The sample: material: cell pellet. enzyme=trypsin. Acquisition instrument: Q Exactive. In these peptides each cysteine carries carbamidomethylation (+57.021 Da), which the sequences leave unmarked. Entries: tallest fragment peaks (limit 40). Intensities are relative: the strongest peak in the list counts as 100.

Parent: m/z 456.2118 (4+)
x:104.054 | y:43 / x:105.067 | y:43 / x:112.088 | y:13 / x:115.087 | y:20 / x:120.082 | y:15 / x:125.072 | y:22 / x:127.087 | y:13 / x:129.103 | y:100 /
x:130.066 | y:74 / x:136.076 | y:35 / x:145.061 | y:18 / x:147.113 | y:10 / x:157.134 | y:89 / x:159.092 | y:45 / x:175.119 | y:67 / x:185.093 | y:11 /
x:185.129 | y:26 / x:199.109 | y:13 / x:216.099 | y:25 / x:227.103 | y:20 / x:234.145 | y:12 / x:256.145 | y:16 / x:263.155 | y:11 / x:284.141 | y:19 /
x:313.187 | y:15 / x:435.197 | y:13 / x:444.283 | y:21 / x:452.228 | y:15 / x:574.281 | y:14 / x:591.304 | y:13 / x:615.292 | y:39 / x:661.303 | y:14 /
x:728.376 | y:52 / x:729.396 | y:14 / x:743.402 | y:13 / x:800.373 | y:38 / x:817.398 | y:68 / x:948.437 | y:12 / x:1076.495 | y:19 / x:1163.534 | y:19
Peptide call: SCKPWSGAMPEMERR, strong
Mods: only the fixed ones
Theoretical neutral mass: 1820.8120 Da
Precursor mass error: +3.3 ppm
Explained intensity: 33%
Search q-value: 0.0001
Source protein: 2-hydroxyacyl-CoA dehydratase subunit D (fldB, A0A0B7GS50)
Neutral mass: 1820.818 Da
Residues whose order the peaks leave open: S1-W5, G7-A8, P10-E11, M12-R14
Annotation:
817.40,y6
175.12,y1
159.09,W immonium
104.05,M immonium
800.37,y6-17
216.10,internal SGA
1076.50,y9
1163.53,y10
574.28,y4-17
591.30,y4
112.09,R-17 immonium
948.44,y7